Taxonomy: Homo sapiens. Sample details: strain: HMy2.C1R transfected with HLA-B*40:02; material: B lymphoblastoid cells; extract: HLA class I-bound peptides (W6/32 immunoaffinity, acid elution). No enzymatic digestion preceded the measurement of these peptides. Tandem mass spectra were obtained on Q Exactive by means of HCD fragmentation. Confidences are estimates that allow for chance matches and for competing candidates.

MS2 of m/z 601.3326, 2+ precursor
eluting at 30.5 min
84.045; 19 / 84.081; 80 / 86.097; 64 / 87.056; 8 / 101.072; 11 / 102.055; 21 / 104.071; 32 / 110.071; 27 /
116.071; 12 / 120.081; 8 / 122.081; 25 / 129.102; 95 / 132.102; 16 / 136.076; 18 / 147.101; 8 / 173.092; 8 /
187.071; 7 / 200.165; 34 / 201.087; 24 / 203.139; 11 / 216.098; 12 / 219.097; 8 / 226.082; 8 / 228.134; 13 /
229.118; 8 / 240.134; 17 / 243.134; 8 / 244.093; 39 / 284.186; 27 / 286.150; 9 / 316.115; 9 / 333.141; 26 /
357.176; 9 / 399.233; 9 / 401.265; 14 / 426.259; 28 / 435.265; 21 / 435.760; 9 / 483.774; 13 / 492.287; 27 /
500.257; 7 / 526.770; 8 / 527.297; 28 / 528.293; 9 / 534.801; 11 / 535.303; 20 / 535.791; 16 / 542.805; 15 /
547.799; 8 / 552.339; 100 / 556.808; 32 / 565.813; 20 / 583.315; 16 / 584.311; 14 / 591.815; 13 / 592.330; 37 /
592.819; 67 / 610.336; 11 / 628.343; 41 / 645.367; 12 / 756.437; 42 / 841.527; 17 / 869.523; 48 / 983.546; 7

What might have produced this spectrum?
1) RELQTKINEA: 99%

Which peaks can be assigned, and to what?
y2 at 219.097; y3 at 333.141; b2 at 286.150; b3 at 399.233; b4 at 527.297; b5 at 628.343; b6 at 756.437; b7 at 869.523; b7^2+ at 435.265; b8^2+ at 492.287; b9^2+ at 556.808; y2-H2O at 201.087; y3-NH3 at 316.115; b5-H2O at 610.336; b7-H2O^2+ at 426.259; b8-NH3^2+ at 483.774; b9-H2O^2+ at 547.799; a7 at 841.527; precursor-H2O^2+ at 592.330; precursor-NH3^2+ at 592.819; internal-INE at 357.176; imm. E-H2O at 84.045; imm. K-NH3 at 84.081; imm. L/I at 86.097; imm. N at 87.056; imm. Q at 101.072; imm. E at 102.055

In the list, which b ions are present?
b2, b3, b4, b5, b6, b7, b8 and b9.

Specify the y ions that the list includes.
y2 and y3.